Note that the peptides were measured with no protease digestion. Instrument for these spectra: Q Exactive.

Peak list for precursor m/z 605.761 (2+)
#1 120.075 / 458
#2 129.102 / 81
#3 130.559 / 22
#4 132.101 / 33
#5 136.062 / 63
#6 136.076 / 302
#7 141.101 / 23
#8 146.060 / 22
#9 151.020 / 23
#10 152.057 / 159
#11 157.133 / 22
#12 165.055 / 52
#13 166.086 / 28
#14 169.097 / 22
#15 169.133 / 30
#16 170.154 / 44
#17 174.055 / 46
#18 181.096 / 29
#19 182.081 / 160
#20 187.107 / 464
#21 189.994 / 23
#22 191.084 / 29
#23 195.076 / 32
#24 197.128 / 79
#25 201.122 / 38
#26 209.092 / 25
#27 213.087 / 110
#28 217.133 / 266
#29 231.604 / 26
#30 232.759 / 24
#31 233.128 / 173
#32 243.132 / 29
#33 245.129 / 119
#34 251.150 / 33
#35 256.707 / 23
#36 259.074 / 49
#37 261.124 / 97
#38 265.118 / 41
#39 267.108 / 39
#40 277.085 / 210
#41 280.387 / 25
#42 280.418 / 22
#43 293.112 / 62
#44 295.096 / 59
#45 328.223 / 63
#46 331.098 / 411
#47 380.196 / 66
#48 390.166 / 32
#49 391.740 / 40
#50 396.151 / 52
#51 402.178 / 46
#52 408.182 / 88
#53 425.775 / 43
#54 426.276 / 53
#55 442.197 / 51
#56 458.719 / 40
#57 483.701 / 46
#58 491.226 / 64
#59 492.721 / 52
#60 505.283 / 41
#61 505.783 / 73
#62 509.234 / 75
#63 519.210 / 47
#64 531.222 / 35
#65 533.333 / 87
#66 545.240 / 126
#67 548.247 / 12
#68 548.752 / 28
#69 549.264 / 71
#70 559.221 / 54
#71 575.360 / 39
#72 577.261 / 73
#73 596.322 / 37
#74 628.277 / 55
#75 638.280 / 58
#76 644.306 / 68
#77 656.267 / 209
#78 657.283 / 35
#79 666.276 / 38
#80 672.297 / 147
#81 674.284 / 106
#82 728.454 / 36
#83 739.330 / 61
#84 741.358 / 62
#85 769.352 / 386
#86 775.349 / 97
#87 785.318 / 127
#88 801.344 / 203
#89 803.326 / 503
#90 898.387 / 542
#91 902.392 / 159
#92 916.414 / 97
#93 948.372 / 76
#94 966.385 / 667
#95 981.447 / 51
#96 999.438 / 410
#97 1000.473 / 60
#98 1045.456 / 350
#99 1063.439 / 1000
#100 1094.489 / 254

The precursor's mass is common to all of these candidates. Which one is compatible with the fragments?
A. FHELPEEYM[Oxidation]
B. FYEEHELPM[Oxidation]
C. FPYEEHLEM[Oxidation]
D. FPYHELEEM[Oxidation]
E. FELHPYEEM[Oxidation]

C: FPYEEHLEM[Oxidation].

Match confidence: very strong
Labelled peaks:
- 136.08: imm(Y)
- 217.13: a2
- 245.13: b2
- 277.09: y2-18
- 295.10: y2
- 380.20: a3
- 390.17: y3-18
- 396.15: int EEH
- 402.18: b6^2
- 408.18: y3
- 458.72: b7^2
- 483.70: y7^2
- 509.23: int EEHL
- 519.21: int PYEE
- 545.24: y4
- 638.28: a5
- 656.27: y5-18
- 666.28: b5
- 674.28: y5
- 739.33: y6-64
- 769.35: int PYEEHL
- 785.32: b6-18
- 803.33: b6
- 902.39: y7-64
- 916.41: b7
- 948.37: y7-18
- 966.39: y7
- 999.44: y8-64
- 1045.46: b8
- 1063.44: y8